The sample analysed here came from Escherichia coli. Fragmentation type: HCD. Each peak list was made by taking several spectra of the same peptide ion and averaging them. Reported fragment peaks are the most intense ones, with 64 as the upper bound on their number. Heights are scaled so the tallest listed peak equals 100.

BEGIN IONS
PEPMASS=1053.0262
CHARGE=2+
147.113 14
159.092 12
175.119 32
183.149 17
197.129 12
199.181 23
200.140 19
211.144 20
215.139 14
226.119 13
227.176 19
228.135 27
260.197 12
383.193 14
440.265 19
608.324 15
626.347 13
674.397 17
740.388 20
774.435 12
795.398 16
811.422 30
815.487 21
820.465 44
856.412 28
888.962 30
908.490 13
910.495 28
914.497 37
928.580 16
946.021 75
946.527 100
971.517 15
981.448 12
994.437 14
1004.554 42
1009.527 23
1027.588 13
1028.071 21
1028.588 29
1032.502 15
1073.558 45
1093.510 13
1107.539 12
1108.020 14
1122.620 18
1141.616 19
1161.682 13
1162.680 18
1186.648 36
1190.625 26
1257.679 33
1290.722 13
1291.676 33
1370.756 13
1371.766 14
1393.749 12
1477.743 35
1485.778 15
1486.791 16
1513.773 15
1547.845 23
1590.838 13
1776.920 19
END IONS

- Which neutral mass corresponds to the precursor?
  From (m/z − 1.00728) × 2 we get 2104.038 Da.

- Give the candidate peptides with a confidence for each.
  NLNDYDLAIYVANWPAPR
P(correct): 90%
Other candidates: NLNDYDLALYVANWPAPR (5%)

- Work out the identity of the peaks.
  immonium W (159.092); y1 (175.119); a2 (200.140); b2 (228.135); y4 (440.265); y5 (626.347); y6 (740.388); y7 (811.422); y8 (910.495); b9 (1032.502); y9 (1073.558); y10 (1186.648); y11 (1257.679); y12 (1370.756); y12 M+1 (1371.766); y13 (1485.778); y13 M+1 (1486.791)

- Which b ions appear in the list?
  b2 and b9.

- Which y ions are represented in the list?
  y1, y4, y5, y6, y7, y8, y9, y10, y11, y12 and y13.